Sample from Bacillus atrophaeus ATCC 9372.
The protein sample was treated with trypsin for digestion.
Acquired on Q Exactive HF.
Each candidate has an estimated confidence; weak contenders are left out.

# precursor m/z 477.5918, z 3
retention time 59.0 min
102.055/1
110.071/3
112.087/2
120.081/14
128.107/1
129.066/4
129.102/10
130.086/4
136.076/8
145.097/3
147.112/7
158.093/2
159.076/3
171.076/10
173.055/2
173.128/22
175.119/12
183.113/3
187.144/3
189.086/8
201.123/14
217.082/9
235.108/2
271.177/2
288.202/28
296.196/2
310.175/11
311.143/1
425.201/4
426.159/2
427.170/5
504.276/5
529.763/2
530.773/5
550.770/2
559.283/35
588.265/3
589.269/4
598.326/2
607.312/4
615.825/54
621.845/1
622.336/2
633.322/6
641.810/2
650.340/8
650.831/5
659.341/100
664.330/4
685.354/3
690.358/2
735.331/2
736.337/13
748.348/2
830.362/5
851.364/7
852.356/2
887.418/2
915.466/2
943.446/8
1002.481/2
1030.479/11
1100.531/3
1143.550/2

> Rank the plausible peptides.
ISLGGVRDESEIR
Conf.: 0.99

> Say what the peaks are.
imm E at 102.055; imm R-NH3 at 112.087; y1-NH3 at 158.093; a2 at 173.128; y1 at 175.119; b2-H2O at 183.113; int(ES-CO) at 189.086; b2 at 201.123; int(ES) at 217.082; y2-NH3 at 271.177; y2 at 288.202; b3-H2O at 296.196; y4 at 504.276; y9²⁺ at 530.773; y10-NH3²⁺ at 550.770; y10²⁺ at 559.283; y11-NH3²⁺ at 607.312; y11²⁺ at 615.825; y5 at 633.322; y12-H2O²⁺ at 650.340; y12-NH3²⁺ at 650.831; y12²⁺ at 659.341; y6 at 748.348; y7-NH3 at 887.418; y10-NH3 at 1100.531

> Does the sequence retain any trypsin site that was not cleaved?
The count is 1, after R7.